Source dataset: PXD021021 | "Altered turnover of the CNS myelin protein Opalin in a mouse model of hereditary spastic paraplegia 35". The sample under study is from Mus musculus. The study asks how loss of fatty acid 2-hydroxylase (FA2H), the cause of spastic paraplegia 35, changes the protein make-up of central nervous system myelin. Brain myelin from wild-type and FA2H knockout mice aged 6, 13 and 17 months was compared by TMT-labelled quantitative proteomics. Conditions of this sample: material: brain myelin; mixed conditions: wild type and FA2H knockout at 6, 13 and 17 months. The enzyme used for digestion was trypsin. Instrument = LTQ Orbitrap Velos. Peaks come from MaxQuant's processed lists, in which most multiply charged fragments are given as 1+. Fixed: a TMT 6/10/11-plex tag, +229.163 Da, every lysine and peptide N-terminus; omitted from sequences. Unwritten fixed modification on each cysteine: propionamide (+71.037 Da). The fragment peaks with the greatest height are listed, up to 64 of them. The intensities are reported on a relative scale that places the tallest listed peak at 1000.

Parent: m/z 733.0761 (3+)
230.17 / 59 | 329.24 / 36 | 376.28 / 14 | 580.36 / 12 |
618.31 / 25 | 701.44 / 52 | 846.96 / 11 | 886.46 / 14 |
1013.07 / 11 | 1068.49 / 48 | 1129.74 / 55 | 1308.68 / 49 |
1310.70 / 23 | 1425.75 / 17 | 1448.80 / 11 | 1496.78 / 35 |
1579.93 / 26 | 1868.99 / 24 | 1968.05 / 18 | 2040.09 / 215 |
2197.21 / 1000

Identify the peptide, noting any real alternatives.
- VCDATYDKAPVEK (99%)

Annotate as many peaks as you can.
{"230.17": "whole tag", "329.24": "b1", "376.28": "y1", "618.31": "b3", "701.44": "y4", "846.96": "b11²⁺", "1068.49": "b7", "1129.74": "y6", "1425.75": "b8", "1496.78": "b9", "1579.93": "y10", "1868.99": "y12", "2197.21": "precursor"}

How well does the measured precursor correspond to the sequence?
With a calculated m/z of 733.0762, the error comes to -0.2 ppm.

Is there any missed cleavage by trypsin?
The missed-cleavage count is 1, with no cut after K8.

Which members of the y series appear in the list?
y1, y4, y6, y10 and y12.

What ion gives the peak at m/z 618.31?
The peak at m/z 618.31 comes from b3, that is, the first 3 residues (VCD), charge 1+.